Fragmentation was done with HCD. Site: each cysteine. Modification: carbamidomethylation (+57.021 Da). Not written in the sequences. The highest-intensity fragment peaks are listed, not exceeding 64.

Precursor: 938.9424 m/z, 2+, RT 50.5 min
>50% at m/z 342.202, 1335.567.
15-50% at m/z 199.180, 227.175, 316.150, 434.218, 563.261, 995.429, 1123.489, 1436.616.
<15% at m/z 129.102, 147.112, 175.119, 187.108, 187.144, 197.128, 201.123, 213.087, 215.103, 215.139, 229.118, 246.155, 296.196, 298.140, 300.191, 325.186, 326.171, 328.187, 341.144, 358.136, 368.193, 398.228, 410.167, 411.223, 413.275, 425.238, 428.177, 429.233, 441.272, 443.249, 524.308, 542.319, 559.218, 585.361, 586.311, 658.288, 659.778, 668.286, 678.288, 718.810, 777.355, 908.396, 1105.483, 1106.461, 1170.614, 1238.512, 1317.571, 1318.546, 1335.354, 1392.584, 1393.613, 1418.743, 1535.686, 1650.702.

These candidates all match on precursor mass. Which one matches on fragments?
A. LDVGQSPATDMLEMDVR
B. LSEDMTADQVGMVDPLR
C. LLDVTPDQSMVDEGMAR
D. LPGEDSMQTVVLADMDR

Final answer: C, LLDVTPDQSMVDEGMAR.

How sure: 0.99
Annotated peaks:
| m/z | ion |
|---|---|
| 1335.567 | y12 |
| 342.202 | b3 |
| 563.261 | y5 |
| 1436.616 | y13 |
| 1123.489 | y10 |
| 199.180 | a2 |
| 316.150 | int. DVT |
| 995.429 | y9 |
| 227.175 | b2 |
| 434.218 | y4 |
| 678.288 | y6 |
| 187.108 | int. DV-CO |
| 1106.461 | y10-NH3 |
| 298.140 | int. DVT-H2O |
| 1238.512 | y11 |
| 777.355 | y7 |
| 413.275 | a4 |
| 908.396 | y8 |
| 215.103 | int. DV |
| 175.119 | y1 |
| 429.233 | int. LDVT |
| 668.286 | y12²⁺ |
| 201.123 | int. VT |
| 542.319 | b5 |
| 1650.702 | y15 |
| 341.144 | int. PDQ |
| 1535.686 | y14 |
| 1318.546 | y12-NH3 |
| 229.118 | int. LD |
| 428.177 | int. PDQS |
| 213.087 | int. PD |
| 559.218 | int. PDQSM |
| 441.272 | b4 |
| 718.810 | y13²⁺ |
| 328.187 | int. LDV |
| 246.155 | y2 |
| 659.778 | y12-NH3²⁺ |
| 1105.483 | y10-H2O |
| 524.308 | b5-H2O |
| 658.288 | int. PDQSMV |